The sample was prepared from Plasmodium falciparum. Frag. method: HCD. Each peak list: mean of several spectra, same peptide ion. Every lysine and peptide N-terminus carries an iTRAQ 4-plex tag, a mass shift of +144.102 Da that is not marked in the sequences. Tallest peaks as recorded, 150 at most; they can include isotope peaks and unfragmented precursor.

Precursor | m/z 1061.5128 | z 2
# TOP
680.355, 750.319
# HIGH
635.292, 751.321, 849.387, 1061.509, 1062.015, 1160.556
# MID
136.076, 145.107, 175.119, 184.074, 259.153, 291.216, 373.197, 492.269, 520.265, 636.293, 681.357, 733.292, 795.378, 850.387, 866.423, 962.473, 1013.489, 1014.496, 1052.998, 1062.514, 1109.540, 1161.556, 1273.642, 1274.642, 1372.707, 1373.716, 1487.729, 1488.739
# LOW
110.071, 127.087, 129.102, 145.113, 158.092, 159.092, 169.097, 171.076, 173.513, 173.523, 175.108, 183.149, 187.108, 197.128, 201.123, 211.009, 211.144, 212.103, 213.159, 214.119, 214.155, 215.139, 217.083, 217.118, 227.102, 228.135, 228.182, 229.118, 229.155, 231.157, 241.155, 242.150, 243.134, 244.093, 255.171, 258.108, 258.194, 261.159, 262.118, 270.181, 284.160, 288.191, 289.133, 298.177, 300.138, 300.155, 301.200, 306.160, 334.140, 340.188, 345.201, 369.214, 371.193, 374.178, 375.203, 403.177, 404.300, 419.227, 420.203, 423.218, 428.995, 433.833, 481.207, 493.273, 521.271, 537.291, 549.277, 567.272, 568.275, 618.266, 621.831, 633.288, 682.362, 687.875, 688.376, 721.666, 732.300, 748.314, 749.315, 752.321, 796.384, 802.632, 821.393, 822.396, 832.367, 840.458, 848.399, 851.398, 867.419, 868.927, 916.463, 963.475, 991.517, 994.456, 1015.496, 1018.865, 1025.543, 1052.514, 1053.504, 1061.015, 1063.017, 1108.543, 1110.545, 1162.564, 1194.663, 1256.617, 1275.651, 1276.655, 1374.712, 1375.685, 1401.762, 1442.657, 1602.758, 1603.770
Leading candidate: NNFDDVLFFADIFNMR [99%]
Modifications: only the fixed ones
Calculated mass: 2121.0111 Da
Share of listed intensity explained: 77%
Bond coverage: 15 of 15
From protein: Cytoadherence-linked asexual protein 3.1 (CLAG3.1, O77310)
Location: 816-831
Order taken from the database: none
Peaks accounted for: 750.319 [b5], 680.355 [y5], 1062.015 [p^2+ M+1], 1061.509 [p^2+], 849.387 [b6], 635.292 [b4], 751.321 [b5 M+1], 1160.556 [y9], 520.265 [b3], 962.473 [b7], 1273.642 [y10], 492.269 [a3], 1013.489 [y8], 681.357 [y5 M+1], 1062.514 [p^2+ M+2], 1161.556 [y9 M+1], 850.387 [b6 M+1], 259.153 [b1], 1372.707 [y11], 1274.642 [y10 M+1], 373.197 [b2], 175.119 [y1], 636.293 [b4 M+1], 866.423 [y7], 1373.716 [y11 M+1], 1014.496 [y8 M+1], 1109.540 [b8], 145.107 [intact tag], 1488.739 [y12 M+1], 1487.729 [y12], 795.378 [y6], 733.292 [b5-NH3], 1052.998 [p-NH3^2+], 567.272 [y4], 963.475 [b7 M+1], 1063.017 [p^2+ M+3], 1053.504 [p-NH3^2+ M+1], 867.419 [y7 M+1], 306.160 [y2], 1275.651 [y10 M+2], 832.367 [b6-NH3], 231.157 [a1], 1162.564 [y9 M+2], 403.177 [y3-NH3], 1052.514 [p-H2O^2+], 1374.712 [y11 M+2], 420.203 [y3], 481.207 [internal FFAD], 682.362 [y5 M+2], 1602.758 [y13], 201.123 [internal DI-CO], 229.118 [internal DI], 345.201 [a2], 821.393 [a6], 1256.617 [b9], 752.321 [b5 M+2], 262.118 [internal NF], 1110.545 [b8 M+1], 618.266 [b4-NH3], 158.092 [y1-NH3], 493.273 [a3 M+1], 1015.496 [y8 M+2], 568.275 [y4 M+1], 796.384 [y6 M+1], 851.398 [b6 M+2], 300.155 [internal ADI], 261.159 [internal LF], 1603.770 [y13 M+1], 1276.655 [y10 M+3], 822.396 [a6 M+1], 375.203 [internal IFN], 521.271 [b3 M+1], 213.159 [internal VL], 334.140 [internal FAD], 289.133 [y2-NH3]